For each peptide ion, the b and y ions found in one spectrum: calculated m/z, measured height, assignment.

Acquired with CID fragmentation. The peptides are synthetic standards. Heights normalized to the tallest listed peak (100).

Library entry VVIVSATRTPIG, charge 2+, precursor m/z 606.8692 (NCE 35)
189.123 1 y2
199.144 11 b2
286.176 48 y3
312.228 30 b3
358.208 1 y7++
387.224 38 y4
401.725 1 y8++
411.297 23 b4
413.761 2 b8++
451.259 3 y9++
464.285 8 b9++
498.329 12 b5
507.801 24 y10++
512.811 17 b10++
543.325 28 y5
557.335 1 y11++
569.353 76 b11++
569.366 76 b6
644.373 45 y6
670.413 11 b7
715.410 26 y7
802.442 58 y8
826.515 54 b8
901.510 24 y9
927.562 100 b9
1014.594 11 y10
1024.615 1 b10
1113.663 1 y11
1137.699 1 b11

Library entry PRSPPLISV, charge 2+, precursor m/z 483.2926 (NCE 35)
205.118 49 y2
254.161 4 b2
268.153 1 b5++
318.202 8 y3
324.695 5 b6++
341.193 2 b3
381.237 34 b7++
424.753 75 b8++
431.286 1 y4
434.766 2 y8++
438.246 1 b4
528.339 1 y5
535.299 1 b5
625.392 2 y6
648.383 38 b6
712.424 3 y7
761.467 100 b7
848.499 5 b8
868.525 1 y8

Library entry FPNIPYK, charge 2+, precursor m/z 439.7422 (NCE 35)
147.113 3 y1
245.128 15 b2
310.176 2 y2
317.682 1 y5++
359.171 4 b3
366.208 100 y6++
407.229 32 y3
472.255 14 b4
520.313 7 y4
569.308 1 b5
634.356 52 y5
731.409 43 y6
732.372 20 b6

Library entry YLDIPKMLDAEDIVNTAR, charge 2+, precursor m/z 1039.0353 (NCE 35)
347.204 1 y3
392.182 22 b3
461.247 6 y4
505.266 2 b4
545.286 1 b9++
552.270 1 y10++
560.315 7 y5
602.318 1 b5
645.326 1 b11++
673.399 28 y6
674.332 12 y12++
730.413 2 b6
738.380 7 y13++
759.381 1 b13++
786.906 100 y14++
788.426 40 y7
843.448 41 y15++
861.454 9 b7
900.962 8 y16++
916.461 2 b16++
917.469 9 y8
957.504 3 y17++
974.538 9 b8
988.506 46 y9
1089.565 19 b9
1103.533 31 y10
1160.602 2 b10
1216.617 29 y11
1289.645 3 b11
1347.657 28 y12
1404.672 10 b12
1475.752 5 y13
1517.756 2 b13
1572.805 58 y14
1616.824 2 b14
1685.889 1 y15
1730.867 1 b15
1800.916 1 y16
1831.915 1 b16
1902.952 1 b17

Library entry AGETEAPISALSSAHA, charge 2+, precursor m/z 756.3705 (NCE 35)
227.114 1 y2
258.108 1 b3
298.151 1 y3
359.156 2 b4
372.188 1 y8++
385.183 1 y4
428.730 1 y9++
472.215 4 y5
477.256 1 y10++
488.199 6 b5
512.775 1 y11++
559.236 36 b6
577.296 1 y12++
585.299 1 y6
627.820 3 y13++
656.289 1 b7
656.336 1 y7
692.341 2 y14++
711.847 6 b15++
743.368 9 y8
769.373 4 b8
856.405 2 b9
856.452 2 y9
927.442 1 b10
953.505 100 y10
1024.542 32 y11
1040.526 4 b11
1127.558 1 b12
1153.585 8 y12
1214.590 1 b13
1254.632 4 y13
1285.627 1 b14

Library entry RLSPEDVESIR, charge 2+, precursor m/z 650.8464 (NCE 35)
270.192 2 b2
288.203 2 y2
292.164 1 b5++
357.224 4 b3
375.235 22 y3
399.211 1 b7++
463.733 1 b8++
472.738 2 y8++
504.278 2 y4
507.249 2 b9++
563.791 1 b10++
583.320 13 b5
603.346 98 y5
698.347 100 b6
718.373 12 y6
797.415 7 b7
847.416 1 y7
926.458 29 b8
944.468 9 y8
1013.490 9 b9
1031.500 9 y9
1126.574 11 b10
1144.584 10 y10

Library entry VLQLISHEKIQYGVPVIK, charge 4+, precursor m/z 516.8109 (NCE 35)
147.113 1 y1
180.136 1 y3++
213.160 5 b2
228.663 1 y4++
260.197 1 y2
278.197 1 y5++
341.218 1 b3
350.210 1 b9+++
359.265 1 y3
382.241 1 y10+++
387.905 1 b10+++
388.239 1 y7++
396.242 1 b7++
425.255 1 y11+++
430.591 1 b11+++
452.269 2 y8++
454.302 1 b4
456.318 4 y4
484.945 2 b12+++
499.952 7 y13+++
524.811 1 b9++
537.647 3 y14+++
555.386 1 y5
567.386 1 b5
569.326 1 b15+++
572.858 1 y10++
581.353 1 b10++
602.349 1 b16+++
612.408 40 y6
618.028 100 y16+++
645.382 1 b11++
654.419 1 b6
655.723 35 y17+++
705.909 1 y12++
726.914 1 b12++
749.425 2 y13++
755.425 2 b13++
775.471 1 y7
791.477 1 b7
804.959 2 b14++
805.967 1 y14++
853.485 1 b15++
862.509 1 y15++
903.020 1 b16++
903.530 1 y8
920.520 1 b8
926.538 1 y16++
959.562 1 b17++
983.080 1 y17++
1016.614 1 y9
1410.810 1 y12